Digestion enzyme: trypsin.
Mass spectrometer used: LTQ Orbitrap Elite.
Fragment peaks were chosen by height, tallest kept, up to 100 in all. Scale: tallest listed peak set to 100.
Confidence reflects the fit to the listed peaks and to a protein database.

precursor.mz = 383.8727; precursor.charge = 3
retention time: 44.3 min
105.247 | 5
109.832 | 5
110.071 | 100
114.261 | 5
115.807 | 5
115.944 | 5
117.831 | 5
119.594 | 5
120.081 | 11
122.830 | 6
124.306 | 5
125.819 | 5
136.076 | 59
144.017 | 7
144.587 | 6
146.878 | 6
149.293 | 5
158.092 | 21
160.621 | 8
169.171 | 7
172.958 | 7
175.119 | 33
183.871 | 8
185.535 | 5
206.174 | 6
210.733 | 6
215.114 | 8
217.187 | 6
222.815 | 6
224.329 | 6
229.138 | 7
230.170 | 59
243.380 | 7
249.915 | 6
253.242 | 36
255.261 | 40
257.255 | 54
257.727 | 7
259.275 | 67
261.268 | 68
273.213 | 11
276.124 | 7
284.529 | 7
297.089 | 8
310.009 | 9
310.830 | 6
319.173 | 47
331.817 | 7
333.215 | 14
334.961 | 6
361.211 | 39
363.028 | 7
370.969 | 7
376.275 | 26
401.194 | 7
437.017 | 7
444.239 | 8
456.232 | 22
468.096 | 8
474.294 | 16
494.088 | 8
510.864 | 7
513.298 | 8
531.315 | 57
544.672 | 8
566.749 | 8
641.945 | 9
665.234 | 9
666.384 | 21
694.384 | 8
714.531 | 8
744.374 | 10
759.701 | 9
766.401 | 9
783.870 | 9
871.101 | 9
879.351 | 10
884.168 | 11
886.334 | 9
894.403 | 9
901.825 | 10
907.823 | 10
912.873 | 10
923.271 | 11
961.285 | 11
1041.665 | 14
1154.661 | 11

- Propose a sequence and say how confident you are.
  (tmt)-MIGYHSGR [99%]

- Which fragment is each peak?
    110.071 H immonium
  136.076 Y immonium
  158.092 y1-NH3
  175.119 y1
  215.114 y2-NH3
  230.170 cleaved tag
  319.173 y3
  333.215 a1
  361.211 b1
  456.232 y4
  474.294 b2
  531.315 b3
  666.384 a4
  694.384 b4